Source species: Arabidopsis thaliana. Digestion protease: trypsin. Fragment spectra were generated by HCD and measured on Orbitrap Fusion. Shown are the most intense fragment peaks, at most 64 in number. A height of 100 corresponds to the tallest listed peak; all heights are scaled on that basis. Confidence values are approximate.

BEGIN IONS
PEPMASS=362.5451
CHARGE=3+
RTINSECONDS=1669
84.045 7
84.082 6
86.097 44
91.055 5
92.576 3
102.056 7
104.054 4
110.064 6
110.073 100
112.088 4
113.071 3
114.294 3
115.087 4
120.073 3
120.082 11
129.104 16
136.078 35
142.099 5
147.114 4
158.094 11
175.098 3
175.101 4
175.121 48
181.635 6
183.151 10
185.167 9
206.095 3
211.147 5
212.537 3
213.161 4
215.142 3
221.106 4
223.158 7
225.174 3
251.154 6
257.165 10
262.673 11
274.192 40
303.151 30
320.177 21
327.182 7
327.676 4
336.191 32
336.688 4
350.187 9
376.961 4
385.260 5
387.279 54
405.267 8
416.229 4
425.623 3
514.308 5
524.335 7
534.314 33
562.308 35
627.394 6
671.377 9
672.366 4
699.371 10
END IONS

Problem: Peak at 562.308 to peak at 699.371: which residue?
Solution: The gap comes to 137.063. The residue that fits is histidine (H), residue mass 137.059.

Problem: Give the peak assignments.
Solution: 175.121 [y1] | 274.192 [y2] | 387.279 [y3] | 524.335 [y4] | 262.673 [y4^2] | 320.177 [b2] | 562.308 [b4] | 699.371 [b5] | 350.187 [b5^2] | 158.094 [y1-NH3] | 257.165 [y2-NH3] | 303.151 [b2-NH3] | 405.267 [a3] | 534.314 [a4] | 671.377 [a5] | 223.158 [HI-CO internal] | 251.154 [HI internal] | 84.045 [imm(E-H2O)] | 86.097 [imm(L/I)] | 102.056 [imm(E)] | 110.073 [imm(H)] | 112.088 [imm(R-NH3)] | 136.078 [imm(Y)]

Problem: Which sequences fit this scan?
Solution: YRLEHIVR
P(correct): 0.99
Close rivals: none in contention

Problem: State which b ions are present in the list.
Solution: b2, b4 and b5.